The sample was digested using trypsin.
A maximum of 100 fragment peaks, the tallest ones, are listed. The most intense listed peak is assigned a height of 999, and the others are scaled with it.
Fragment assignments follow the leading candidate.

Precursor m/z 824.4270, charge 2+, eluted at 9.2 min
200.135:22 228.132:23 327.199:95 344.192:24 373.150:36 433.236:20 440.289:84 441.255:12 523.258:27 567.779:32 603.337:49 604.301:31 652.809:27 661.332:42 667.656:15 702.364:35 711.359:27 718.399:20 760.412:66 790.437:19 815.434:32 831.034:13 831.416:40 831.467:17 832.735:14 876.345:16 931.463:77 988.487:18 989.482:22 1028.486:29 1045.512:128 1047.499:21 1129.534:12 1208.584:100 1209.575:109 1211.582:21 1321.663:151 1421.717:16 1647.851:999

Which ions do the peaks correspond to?
702.364: y6 | 931.463: y8 | 988.487: y9 | 1045.512: y10 | 523.258: y10 2+ | 1208.584: y11 | 1321.663: y12 | 661.332: y12 2+ | 760.412: y14 2+ | 228.132: b2 | 327.199: b3 | 440.289: b4 | 603.337: b5 | 344.192: y3-NH3 | 1028.486: y10-NH3 | 652.809: y12-NH3 2+ | 200.135: a2 | 815.434: precursor-H2O 2+ | 1647.851: precursor | 989.482: y9 isotope

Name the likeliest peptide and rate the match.
[Carbamidomethyl]-AVVIYGGTQFGHSVR
Probability correct: 85%

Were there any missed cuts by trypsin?
None were missed.

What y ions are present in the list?
y6, y8, y9, y10, y11, y12 and y14.